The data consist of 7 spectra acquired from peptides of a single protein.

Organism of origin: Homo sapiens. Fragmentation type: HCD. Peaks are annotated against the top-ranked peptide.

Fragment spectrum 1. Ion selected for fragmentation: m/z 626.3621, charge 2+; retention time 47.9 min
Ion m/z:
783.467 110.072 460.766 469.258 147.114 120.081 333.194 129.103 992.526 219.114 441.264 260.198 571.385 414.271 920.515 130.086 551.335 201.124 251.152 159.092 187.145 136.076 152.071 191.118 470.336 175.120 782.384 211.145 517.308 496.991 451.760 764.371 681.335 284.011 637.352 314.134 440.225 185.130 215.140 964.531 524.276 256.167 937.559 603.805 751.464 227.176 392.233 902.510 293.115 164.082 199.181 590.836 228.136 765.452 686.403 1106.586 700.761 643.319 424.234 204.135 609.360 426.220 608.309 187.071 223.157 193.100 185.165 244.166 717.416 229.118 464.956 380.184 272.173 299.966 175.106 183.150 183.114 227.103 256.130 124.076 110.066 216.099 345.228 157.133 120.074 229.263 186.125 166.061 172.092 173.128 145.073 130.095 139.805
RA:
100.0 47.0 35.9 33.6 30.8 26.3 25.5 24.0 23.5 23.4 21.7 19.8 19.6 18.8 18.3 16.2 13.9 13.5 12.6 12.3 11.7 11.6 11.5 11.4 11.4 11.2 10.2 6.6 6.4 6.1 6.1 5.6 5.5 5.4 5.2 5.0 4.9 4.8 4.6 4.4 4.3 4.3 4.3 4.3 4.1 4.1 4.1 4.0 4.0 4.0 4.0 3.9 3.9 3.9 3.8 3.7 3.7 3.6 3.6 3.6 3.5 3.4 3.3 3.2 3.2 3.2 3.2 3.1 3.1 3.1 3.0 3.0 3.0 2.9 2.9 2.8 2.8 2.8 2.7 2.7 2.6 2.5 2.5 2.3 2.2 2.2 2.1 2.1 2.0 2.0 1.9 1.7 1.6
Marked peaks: 147.11 = y1+ +K, 260.20 = y2+ +I, 470.34 = y4+ +PI, 571.39 = y5+ +T, 686.40 = y6+ +D, 783.47 = y7+ +P, 392.23 = y7++, 920.52 = y8+ +H, 460.77 = y8++, 517.31 = y9++ +I, 590.84 = y10++ +F, 219.11 = b2+ +AF, 469.26 = b4+ +IH, 681.34 = b6+ +PD, 782.38 = b7+ +T, 440.23 = b8++ +P, 992.53 = b9+ +I, 129.10 = y1-H2O+, 130.09 = y1-NH3+, 765.45 = y7-H2O+, 902.51 = y8-H2O+, 451.76 = y8-H2O++, 764.37 = b7-H2O+, 191.12 = a2+, 441.26 = a4+, 964.53 = a9+, 183.15 = int PI-CO, 199.18 = int II-CO, 211.15 = int PI, 223.16 = int IH-CO, 227.18 = int II, 251.15 = int IH, 314.13 = int PDT, 524.28 = int PDTPI, 110.07 = imm. H, 120.08 = imm. F
Top candidate: AFIHPDTPIIK
P(correct): 0.99

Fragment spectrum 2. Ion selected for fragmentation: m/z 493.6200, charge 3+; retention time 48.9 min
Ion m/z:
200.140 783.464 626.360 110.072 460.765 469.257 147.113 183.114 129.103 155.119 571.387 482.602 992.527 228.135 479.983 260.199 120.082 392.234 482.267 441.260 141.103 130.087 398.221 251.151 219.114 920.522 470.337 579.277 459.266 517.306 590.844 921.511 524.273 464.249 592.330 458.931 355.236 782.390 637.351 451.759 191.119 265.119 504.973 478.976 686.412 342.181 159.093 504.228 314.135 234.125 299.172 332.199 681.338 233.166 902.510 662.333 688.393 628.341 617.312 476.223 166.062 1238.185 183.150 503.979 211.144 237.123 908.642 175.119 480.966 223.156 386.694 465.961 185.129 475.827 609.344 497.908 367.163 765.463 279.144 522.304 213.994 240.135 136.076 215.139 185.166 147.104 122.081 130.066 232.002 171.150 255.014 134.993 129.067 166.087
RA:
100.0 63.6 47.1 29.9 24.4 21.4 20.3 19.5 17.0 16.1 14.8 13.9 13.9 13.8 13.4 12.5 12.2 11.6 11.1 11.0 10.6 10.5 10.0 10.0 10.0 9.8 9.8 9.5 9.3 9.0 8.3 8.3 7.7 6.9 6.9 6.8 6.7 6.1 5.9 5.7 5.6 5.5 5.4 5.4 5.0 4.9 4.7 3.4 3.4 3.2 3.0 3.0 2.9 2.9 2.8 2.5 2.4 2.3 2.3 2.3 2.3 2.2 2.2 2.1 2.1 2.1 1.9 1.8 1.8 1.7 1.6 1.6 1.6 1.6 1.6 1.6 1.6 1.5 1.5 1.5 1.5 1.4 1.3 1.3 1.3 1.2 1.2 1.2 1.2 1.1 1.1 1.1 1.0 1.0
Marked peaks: 147.11 = y1+ +K, 260.20 = y2+ +I, 470.34 = y4+ +PI, 571.39 = y5+ +T, 686.41 = y6+ +D, 783.46 = y7+ +P, 392.23 = y7++, 920.52 = y8+ +H, 460.77 = y8++, 517.31 = y9++ +I, 590.84 = y10++ +F, 626.36 = y11++ +A, 228.14 = b2+ +NI, 299.17 = b3+ +A, 129.10 = y1-H2O+, 130.09 = y1-NH3+, 902.51 = y8-H2O+, 451.76 = y8-H2O++, 200.14 = a2+, 183.15 = int PI-CO, 185.13 = int IA, 191.12 = int AF-CO, 211.14 = int PI, 219.11 = int AF, 223.16 = int IH-CO, 251.15 = int IH, 314.14 = int PDT, 332.20 = int IAF, 398.22 = int FIH, 469.26 = int AFIH, 524.27 = int PDTPI, 110.07 = imm. H, 120.08 = imm. F
Top candidate: NIAFIHPDTPIIK
P(correct): 0.99

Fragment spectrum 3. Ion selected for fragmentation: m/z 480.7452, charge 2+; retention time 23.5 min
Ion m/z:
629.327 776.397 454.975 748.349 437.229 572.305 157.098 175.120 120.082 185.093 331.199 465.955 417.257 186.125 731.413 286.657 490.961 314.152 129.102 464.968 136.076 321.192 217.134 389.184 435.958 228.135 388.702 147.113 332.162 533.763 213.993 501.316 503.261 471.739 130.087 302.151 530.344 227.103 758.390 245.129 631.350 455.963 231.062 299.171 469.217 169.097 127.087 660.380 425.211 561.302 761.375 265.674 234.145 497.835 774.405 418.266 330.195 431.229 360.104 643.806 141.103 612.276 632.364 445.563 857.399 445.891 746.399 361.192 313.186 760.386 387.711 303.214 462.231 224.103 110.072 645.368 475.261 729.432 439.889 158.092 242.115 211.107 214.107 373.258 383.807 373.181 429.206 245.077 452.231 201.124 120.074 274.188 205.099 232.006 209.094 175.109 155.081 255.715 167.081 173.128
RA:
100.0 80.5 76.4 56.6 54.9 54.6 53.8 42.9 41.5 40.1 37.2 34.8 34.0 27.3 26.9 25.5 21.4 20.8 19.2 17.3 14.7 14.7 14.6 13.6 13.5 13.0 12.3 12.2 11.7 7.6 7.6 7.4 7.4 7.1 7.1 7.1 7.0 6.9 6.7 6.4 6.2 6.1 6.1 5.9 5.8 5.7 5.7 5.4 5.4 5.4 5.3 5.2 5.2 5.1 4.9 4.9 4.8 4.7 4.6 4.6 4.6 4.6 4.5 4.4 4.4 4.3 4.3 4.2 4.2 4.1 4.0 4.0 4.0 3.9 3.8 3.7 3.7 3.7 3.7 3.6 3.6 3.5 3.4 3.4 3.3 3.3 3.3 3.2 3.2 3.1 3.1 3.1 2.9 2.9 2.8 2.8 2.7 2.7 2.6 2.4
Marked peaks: 147.11 = y1+ +K, 234.15 = y2+ +S, 331.20 = y3+ +P, 572.31 = y6+ +PGS, 286.66 = y6++, 629.33 = y7+ +G, 776.40 = y8+ +F, 388.70 = y8++, 437.23 = y9++ +P, 185.09 = b2+ +SP, 332.16 = b3+ +F, 389.18 = b4+ +G, 129.10 = y1-H2O+, 130.09 = y1-NH3+, 313.19 = y3-H2O+, 758.39 = y8-H2O+, 167.08 = b2-H2O+, 314.15 = b3-H2O+, 612.28 = b7-H2O+, 157.10 = a2+, 471.74 = prec-H2O++, 127.09 = int GP-CO, 155.08 = int GP, 205.10 = int FG, 217.13 = int PF-CO, 224.10 = int PGS-H2O, 242.12 = int PGS, 245.13 = int PF, 302.15 = int PFG, 120.08 = imm. F
Top candidate: SPFGPGSPSK
P(correct): 0.99

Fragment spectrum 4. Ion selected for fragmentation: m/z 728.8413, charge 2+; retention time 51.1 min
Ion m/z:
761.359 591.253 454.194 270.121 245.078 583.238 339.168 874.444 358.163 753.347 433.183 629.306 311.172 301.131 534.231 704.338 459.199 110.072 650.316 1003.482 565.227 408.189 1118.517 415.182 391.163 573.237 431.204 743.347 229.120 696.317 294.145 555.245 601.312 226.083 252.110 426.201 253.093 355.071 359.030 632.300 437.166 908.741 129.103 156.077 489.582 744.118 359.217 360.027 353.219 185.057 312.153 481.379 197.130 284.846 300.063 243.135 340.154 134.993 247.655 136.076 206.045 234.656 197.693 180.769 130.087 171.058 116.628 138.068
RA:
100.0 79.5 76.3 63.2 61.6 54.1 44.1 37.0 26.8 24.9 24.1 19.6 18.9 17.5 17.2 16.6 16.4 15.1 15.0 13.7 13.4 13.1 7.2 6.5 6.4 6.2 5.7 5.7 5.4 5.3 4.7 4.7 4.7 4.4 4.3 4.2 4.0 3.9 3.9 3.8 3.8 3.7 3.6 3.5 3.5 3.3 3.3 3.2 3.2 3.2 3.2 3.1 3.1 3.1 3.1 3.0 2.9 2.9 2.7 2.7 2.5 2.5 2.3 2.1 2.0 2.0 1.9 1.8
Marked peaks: 270.12 = y2+ +HN, 433.18 = y3+ +Y, 534.23 = y4+ +T, 591.25 = y5+ +G, 704.34 = y6+ +I, 761.36 = y7+ +G, 874.44 = y8+ +L, 1003.48 = y9+ +E, 1118.52 = y10+ +D, 226.08 = b2+ +(-17.03)-QN, 339.17 = b3+ +L, 454.19 = b4+ +D, 583.24 = b5+ +E, 696.32 = b6+ +L, 753.35 = b7+ +G, 252.11 = y2-H2O+, 253.09 = y2-NH3+, 573.24 = y5-H2O+, 743.35 = y7-H2O+, 437.17 = b4-NH3+, 565.23 = b5-H2O+, 311.17 = a3+, 426.20 = a4+, 555.25 = a5+, 229.12 = int LD, 243.14 = int EL, 245.08 = int DE, 301.13 = int YH, 340.15 = int LDE-H2O, 358.16 = int LDE, 415.18 = int DELG, 459.20 = int GTYH, 110.07 = imm. H, 136.08 = imm. Y
Top candidate: (-17.03)-QNLDELGIGTYHN
P(correct): 0.99

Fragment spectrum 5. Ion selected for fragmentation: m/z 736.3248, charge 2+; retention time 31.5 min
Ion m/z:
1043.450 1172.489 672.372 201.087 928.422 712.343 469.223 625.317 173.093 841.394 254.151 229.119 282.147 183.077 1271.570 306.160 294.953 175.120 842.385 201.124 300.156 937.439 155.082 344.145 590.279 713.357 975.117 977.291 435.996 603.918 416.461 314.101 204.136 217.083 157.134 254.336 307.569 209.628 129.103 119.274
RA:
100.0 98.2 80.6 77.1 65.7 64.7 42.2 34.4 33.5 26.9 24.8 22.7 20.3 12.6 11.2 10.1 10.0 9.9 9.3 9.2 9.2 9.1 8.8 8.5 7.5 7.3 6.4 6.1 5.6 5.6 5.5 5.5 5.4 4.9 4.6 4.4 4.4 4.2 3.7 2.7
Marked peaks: 175.12 = y1+ +R, 306.16 = y2+ +M, 469.22 = y3+ +Y, 625.32 = y5+ +GV, 712.34 = y6+ +S, 841.39 = y7+ +E, 928.42 = y8+ +S, 1043.45 = y9+ +D, 1172.49 = y10+ +E, 1271.57 = y11+ +V, 201.09 = b2+ +EA, 300.16 = b3+ +V, 183.08 = b2-H2O+, 282.15 = b3-H2O+, 173.09 = a2+, 201.12 = int VE-CO, 217.08 = int SE, 229.12 = int VE, 344.15 = int VED
Top candidate: EAVEDSESGVYMR
P(correct): 0.99

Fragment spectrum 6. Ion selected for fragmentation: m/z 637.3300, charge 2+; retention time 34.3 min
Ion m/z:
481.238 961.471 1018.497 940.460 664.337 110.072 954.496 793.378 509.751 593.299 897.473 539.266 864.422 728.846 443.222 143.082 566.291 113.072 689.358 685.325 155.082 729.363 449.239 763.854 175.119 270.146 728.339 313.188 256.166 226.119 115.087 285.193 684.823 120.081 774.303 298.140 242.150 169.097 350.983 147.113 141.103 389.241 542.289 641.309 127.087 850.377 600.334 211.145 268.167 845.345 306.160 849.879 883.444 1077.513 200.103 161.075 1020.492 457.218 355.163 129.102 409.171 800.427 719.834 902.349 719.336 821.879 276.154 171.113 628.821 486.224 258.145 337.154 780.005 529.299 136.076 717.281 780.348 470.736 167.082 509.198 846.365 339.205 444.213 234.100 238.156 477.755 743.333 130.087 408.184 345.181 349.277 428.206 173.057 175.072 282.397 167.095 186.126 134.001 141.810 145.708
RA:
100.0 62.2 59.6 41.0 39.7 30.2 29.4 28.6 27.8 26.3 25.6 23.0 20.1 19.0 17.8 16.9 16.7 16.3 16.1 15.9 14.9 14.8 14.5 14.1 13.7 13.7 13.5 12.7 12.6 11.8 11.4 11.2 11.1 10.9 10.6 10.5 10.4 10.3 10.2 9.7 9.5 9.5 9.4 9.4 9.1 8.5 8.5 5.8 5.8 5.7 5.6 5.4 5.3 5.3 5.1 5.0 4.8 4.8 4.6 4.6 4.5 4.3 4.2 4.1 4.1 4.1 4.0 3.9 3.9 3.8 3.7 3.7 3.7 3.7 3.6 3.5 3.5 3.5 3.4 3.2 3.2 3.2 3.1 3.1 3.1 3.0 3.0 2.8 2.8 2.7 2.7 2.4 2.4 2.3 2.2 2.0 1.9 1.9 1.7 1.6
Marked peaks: 147.11 = y1+ +K, 276.15 = y2+ +E, 389.24 = y3+ +L, 593.30 = y5+ +GM(+15.99), 664.34 = y6+ +A, 793.38 = y7+ +E, 864.42 = y8+ +A, 961.47 = y9+ +P, 481.24 = y9++, 1018.50 = y10+ +G, 509.75 = y10++, 566.29 = y11++ +L, 143.08 = b2+ +AA, 256.17 = b3+ +L, 313.19 = b4+ +G, 129.10 = y1-H2O+, 130.09 = y1-NH3+, 258.15 = y2-H2O+, 529.30 = y5-CH4SO+, 600.33 = y6-CH4SO+, 897.47 = y9-CH4SO+, 449.24 = y9-CH4SO++, 954.50 = y10-CH4SO+, 238.16 = b3-H2O+, 115.09 = a2+, 285.19 = a4+, 628.82 = prec-NH3++, 127.09 = int GP-CO, 141.10 = int PA-CO, 155.08 = int GP, 169.10 = int PA, 171.11 = int LG, 226.12 = int GPA, 242.15 = int ALG, 268.17 = int LGP, 298.14 = int PAE, 339.21 = int ALGP, 355.16 = int GPAE
Top candidate: AALGPAEAGM(+15.99)LEK
P(correct): 0.99

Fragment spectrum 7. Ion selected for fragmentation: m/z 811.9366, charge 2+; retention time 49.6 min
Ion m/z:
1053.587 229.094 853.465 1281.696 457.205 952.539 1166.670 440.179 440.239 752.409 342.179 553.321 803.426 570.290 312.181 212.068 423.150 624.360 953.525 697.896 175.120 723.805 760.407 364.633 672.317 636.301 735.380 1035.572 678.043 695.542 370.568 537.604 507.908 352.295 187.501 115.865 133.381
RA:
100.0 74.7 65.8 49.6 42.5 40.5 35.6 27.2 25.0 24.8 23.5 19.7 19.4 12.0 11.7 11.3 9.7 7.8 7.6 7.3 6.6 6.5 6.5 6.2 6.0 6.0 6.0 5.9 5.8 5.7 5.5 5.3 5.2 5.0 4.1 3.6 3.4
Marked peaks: 175.12 = y1+ +R, 312.18 = y2+ +H, 440.24 = y3+ +Q, 553.32 = y4+ +L, 624.36 = y5+ +A, 853.47 = y7+ +TQ, 952.54 = y8+ +V, 1053.59 = y9+ +T, 1166.67 = y10+ +I, 1281.70 = y11+ +D, 697.90 = y12++ +L, 229.09 = b2+ +NN, 342.18 = b3+ +L, 457.21 = b4+ +D, 570.29 = b5+ +I, 1035.57 = y9-H2O+, 212.07 = b2-NH3+, 440.18 = b4-NH3+, 803.43 = prec-NH3++
Top candidate: NNLDITVTQALQHR
P(correct): 0.99

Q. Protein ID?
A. 5'-AMP-activated protein kinase subunit gamma-2 (PRKAG2, Q9UGJ0).

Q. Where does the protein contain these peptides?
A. SPFGPGSPSK (65-74), AALGPAEAGMLEK (233-245), EAVEDSESGVYMR (251-263), QNLDELGIGTYHN (423-435), NIAFIHPDTPIIK (435-447), AFIHPDTPIIK (437-447), NNLDITVTQALQHR (488-501).

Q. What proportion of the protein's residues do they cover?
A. The protein has 569 residues and they cover 75 of them (13%).